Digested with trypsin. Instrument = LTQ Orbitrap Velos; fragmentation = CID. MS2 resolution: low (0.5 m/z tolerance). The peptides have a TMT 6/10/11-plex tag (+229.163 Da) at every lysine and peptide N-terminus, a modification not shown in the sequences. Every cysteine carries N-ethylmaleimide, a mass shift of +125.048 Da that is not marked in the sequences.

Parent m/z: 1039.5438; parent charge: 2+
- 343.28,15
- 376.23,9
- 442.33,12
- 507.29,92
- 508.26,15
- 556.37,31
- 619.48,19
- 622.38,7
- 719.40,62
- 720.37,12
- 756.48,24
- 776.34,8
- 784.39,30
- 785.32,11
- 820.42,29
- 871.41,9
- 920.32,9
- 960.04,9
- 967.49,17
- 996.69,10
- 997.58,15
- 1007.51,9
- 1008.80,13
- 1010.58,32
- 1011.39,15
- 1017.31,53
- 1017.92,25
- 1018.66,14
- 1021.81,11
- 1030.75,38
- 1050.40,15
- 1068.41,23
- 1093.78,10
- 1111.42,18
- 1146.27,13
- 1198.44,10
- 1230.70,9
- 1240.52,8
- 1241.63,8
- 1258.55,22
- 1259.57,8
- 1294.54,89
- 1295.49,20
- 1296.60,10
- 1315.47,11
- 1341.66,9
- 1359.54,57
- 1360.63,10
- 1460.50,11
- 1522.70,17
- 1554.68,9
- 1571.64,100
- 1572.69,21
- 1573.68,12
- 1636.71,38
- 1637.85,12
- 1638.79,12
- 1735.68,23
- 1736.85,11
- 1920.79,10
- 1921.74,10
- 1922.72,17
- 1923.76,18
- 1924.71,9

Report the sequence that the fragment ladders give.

Since the precursor at m/z 1039.5438 has charge 2+, its neutral mass is 2077.073 Da.

The y series goes from the C-terminus, and its starting value is water plus a proton (19.018):
y1 376.23: +357.21 = K(+229.16)
y2 507.29: +131.06 = M
y3 622.38: +115.09 = D
y4 719.40: +97.02 = P
y5 820.42: +101.02 = T
y6 967.49: +147.07 = F
y7 1068.41: +100.92 = T
y9 1294.54: +226.13 = a gap, perhaps E + P, or L/I + L/I
y10 1522.70: +228.16 = C(+125.05)
y11 1636.71: +114.01 = N
y12 1735.68: +98.97 = V
The last y ion falls 342.40 short of MH+, which corresponds to L/I with the terminal +229.16

b fragments, read from the N-terminus, starting with one proton (1.007):
b1 343.28: +342.27 = L/I with the terminal +229.16
b2 442.33: +99.05 = V
b3 556.37: +114.04 = N
b4 784.39: +228.02 = C(+125.05)
b6 1010.58: +226.19 = a gap, perhaps E + P, or L/I + L/I
b7 1111.42: +100.84 = T
b8 1258.55: +147.13 = F
b9 1359.54: +100.99 = T
b11 1571.64: +212.10 = a gap, perhaps D + P, or L/I + V
Remainder from the last b ion to MH+ minus water: 488.43 = a gap, perhaps K(+229.16) + M

Reading, N- to C-terminus: LVNC<226.19>TFTPDMK (unresolved stretches are given as masses). Leu and Ile weigh the same, so both are written L.

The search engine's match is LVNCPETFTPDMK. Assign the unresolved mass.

Gap 226.19 -> PE (226.095)
The whole peptide comes to 2077.063 Da, against 2077.073 measured.

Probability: 99%
Assigned peaks: b1 = 343.28, y1 = 376.23, b2 = 442.33, y2 = 507.29, y2 isotope = 508.26, b3 = 556.37, y3 = 622.38, y4 = 719.40, y4 isotope = 720.37, a4 = 756.48, b4 = 784.39, b4 isotope = 785.32, y5 = 820.42, y6 = 967.49, b6 = 1010.58, b6 isotope = 1011.39, parent-H2O^2 = 1030.75, y7 = 1068.41, b7 = 1111.42, b8-H2O = 1240.52, b8 = 1258.55, b8 isotope = 1259.57, y9 = 1294.54, y9 isotope = 1295.49, b9-H2O = 1341.66, b9 = 1359.54, b9 isotope = 1360.63, y10 = 1522.70, b11-NH3 = 1554.68, b11 = 1571.64, b11 isotope = 1572.69, y11 = 1636.71, y11 isotope = 1637.85, y12 = 1735.68, y12 isotope = 1736.85